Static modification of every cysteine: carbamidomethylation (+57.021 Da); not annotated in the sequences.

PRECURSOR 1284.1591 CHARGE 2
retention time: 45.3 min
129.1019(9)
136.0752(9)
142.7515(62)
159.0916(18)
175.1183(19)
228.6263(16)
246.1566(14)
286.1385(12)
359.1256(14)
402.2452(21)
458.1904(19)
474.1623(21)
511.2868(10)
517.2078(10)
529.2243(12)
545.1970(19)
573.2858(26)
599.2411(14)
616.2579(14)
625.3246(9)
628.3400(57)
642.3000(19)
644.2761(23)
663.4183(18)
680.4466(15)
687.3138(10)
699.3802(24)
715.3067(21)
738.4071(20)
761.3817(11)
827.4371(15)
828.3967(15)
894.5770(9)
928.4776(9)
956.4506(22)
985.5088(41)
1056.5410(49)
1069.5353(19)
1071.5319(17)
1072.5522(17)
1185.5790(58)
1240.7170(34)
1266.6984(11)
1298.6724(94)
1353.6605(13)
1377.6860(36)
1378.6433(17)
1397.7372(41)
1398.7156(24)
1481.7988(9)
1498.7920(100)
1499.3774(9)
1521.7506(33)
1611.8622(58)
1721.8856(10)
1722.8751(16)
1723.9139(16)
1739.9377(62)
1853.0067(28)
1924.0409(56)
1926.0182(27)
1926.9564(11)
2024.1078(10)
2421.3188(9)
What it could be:
1) WGDDAVALQITVLEAGTQAPEGVAR (prob. 0.99)
Modified residues: none
Calculated monoisotopic mass: 2566.3027 Da
Precursor mass error: +0.4 ppm
Intensity explained: 61%
Bond coverage: 19 of 24
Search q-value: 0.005
Organism: Homo sapiens
Precursor neutral mass: 2566.304 Da
Order not shown by the fragments: W1-D4, P20-E21, G22-V23
Explained peaks:
  175.1183 y1
  246.1566 y2
  402.2452 y4
  628.3400 y6
  699.3802 y7
  827.4371 y8
  928.4776 y9
  985.5088 y10
  1056.5410 y11
  1185.5790 y12
  1298.6724 y13
  1397.7372 y14
  1498.7920 y15
  1611.8622 y16
  1739.9377 y17
  1853.0067 y18
  1924.0409 y19
  474.1623 b4
  545.1970 b5
  644.2761 b6
  715.3067 b7
  828.3967 b8
  956.4506 b9
  1069.5353 b10
  1721.8856 y17-H2O
  1722.8751 b17-H2O
  517.2078 a5
  687.3138 a7
  286.1385 int(DAV)
  159.0916 immonium W

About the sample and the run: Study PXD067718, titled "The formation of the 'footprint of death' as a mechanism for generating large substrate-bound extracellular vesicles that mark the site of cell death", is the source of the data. This sample is of Homo sapiens origin. The sample: strain: A431; treatment: BH3-mimetic cocktail (ABT-737 plus S63845); dose: 2.5 µM ABT-737, 0.5 µM S63845. The digest was prepared with trypsin. Fragmentation: HCD; instrument: Orbitrap Eclipse.